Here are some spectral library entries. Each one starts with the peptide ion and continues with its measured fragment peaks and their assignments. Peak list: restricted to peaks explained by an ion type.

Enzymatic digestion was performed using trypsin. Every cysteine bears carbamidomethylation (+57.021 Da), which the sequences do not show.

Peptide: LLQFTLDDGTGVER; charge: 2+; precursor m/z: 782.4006
355.229 / 333 <b3>
481.230 / 70 <y9++>
561.288 / 147 <y5>
585.332 / 137 <b5-H2O>
603.341 / 394 <b5>
605.290 / 149 <y11++>
618.318 / 474 <y6>
699.414 / 81 <b6-NH3>
716.436 / 195 <b6>
733.346 / 325 <y7>
773.392 / 132 <precursor-H2O++>
848.371 / 363 <y8>
961.465 / 508 <y9>
1062.509 / 230 <y10>
1319.608 / 964 <y12-H2O>
1337.622 / 871 <y12>
1563.797 / 999 <precursor>
Reliability: 0.99

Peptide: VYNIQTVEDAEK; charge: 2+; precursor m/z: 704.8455
235.142 / 106 <a2>
329.175 / 620 <y3-H2O>
377.178 / 828 <b3>
451.216 / 145 <y8-H2O++>
462.214 / 150 <y4>
472.249 / 102 <b4-H2O>
591.254 / 195 <y5>
618.323 / 106 <b5>
690.321 / 331 <y6>
773.359 / 108 <y7-H2O>
791.377 / 542 <y7>
919.439 / 999 <y8>
1032.514 / 258 <y9>
1146.565 / 193 <y10>
Reliability: 0.99

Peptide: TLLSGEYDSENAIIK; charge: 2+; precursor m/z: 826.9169
215.135 / 207 <b2>
242.184 / 39 <y2-H2O>
260.192 / 66 <y2>
328.219 / 139 <b3>
373.271 / 121 <y3>
387.182 / 130 <internal LSGE>
397.241 / 31 <b4-H2O>
415.252 / 146 <b4>
444.311 / 79 <y4>
454.256 / 63 <b5-H2O>
558.354 / 98 <y5>
573.318 / 39 <a6>
583.307 / 114 <b6-H2O>
601.313 / 123 <b6>
619.788 / 32 <y11++>
663.313 / 122 <y12++>
687.406 / 67 <y6>
764.370 / 64 <b7>
774.422 / 297 <y7>
817.913 / 61 <precursor-H2O++>
889.460 / 270 <y8>
1052.531 / 140 <y9>
1181.561 / 69 <y10>
1238.589 / 56 <y11>
1280.562 / 73 <b12>
1325.627 / 72 <y12>
1438.697 / 849 <y13>
1652.827 / 999 <precursor>
Reliability: 0.99